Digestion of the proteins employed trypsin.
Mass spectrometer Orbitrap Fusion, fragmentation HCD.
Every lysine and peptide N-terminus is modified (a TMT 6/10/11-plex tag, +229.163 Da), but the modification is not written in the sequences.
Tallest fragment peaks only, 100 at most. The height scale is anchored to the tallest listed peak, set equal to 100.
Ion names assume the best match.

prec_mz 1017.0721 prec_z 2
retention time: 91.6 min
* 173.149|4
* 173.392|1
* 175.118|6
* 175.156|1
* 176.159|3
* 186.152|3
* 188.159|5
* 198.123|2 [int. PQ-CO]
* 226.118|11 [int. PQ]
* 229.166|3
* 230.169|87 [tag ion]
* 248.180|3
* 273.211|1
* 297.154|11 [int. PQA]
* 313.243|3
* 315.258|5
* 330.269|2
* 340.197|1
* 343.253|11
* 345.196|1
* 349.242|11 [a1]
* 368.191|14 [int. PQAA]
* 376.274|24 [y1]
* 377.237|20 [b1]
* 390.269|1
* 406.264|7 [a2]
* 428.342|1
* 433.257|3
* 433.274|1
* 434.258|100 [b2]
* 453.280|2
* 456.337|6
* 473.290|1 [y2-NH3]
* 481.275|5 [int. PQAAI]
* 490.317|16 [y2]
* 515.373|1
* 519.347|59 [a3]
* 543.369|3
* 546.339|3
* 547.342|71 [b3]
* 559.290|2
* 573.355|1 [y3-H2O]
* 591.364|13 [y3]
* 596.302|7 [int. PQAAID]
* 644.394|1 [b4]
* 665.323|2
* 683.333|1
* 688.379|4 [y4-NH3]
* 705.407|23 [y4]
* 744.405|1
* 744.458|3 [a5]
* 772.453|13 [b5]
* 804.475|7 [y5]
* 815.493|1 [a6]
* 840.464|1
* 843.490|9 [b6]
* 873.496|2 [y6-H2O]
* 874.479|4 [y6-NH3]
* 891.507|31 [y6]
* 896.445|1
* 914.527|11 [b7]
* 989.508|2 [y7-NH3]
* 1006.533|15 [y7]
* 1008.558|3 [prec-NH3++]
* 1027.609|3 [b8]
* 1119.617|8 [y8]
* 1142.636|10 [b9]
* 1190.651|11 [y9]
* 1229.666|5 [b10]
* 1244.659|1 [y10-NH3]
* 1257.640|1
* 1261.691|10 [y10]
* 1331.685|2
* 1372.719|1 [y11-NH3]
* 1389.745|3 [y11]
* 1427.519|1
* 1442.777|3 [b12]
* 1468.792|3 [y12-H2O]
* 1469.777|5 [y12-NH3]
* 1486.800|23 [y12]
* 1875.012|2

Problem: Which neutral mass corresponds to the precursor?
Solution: In daltons, 2032.130, from (m/z − 1.00728) × 2.

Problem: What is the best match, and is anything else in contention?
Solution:
- FGIPQAAIDSVNTNK: 99%

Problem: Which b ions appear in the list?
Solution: b1, b2, b3, b4, b5, b6, b7, b8, b9, b10 and b12.

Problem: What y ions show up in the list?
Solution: y1, y2, y3, y4, y5, y6, y7, y8, y9, y10, y11 and y12.